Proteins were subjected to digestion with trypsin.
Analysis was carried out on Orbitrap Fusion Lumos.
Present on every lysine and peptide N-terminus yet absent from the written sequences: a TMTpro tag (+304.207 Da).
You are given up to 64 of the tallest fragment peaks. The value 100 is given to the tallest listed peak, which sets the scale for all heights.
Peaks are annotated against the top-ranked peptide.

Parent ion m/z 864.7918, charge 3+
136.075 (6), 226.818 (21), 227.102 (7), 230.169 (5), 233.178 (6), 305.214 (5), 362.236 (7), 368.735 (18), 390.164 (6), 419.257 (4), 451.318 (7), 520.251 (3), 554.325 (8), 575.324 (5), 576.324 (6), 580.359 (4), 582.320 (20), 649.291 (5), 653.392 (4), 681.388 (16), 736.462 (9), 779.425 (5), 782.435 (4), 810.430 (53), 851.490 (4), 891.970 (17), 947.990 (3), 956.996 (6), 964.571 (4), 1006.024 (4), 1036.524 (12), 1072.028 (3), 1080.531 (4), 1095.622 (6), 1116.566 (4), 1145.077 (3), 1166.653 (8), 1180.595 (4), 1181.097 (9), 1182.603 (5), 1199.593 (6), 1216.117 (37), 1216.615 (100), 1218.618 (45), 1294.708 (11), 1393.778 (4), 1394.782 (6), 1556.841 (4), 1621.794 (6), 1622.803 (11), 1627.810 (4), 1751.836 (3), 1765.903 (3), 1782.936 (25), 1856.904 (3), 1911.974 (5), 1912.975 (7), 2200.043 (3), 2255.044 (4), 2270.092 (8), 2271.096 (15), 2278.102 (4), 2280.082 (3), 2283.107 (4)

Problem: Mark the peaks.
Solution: 810.430 (b5) | 1782.936 (y12) | 582.320 (b3) | 368.735 (y3++) | 891.970 (y12++) | 681.388 (b4) | 1036.524 (b7) | 1294.708 (y8) | 736.462 (y3) | 1166.653 (y7) | 554.325 (a3) | 1912.975 (y13 isotope) | 362.236 (b1) | 451.318 (y1) | 227.102 (internal EP) | 1199.593 (b8) | 1095.622 (y6) | 136.075 (imm(Y)) | 1394.782 (y9 isotope) | 390.164 (internal PEY) | 305.214 (cleaved tag) | 1911.974 (y13) | 1393.778 (y9) | 419.257 (b2) | 1556.841 (y10) | 851.490 (y4) | 964.571 (y5) | 1006.024 (y14++) | 782.435 (a5) | 580.359 (y2) | 653.392 (a4) | 1856.904 (b14) | 1765.903 (y12-NH3)

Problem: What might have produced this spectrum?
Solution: GGYVEPEYVQAMLDREK (confident, 99%)

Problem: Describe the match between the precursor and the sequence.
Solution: The calculated m/z comes out at 864.7923, for an error of -0.6 ppm.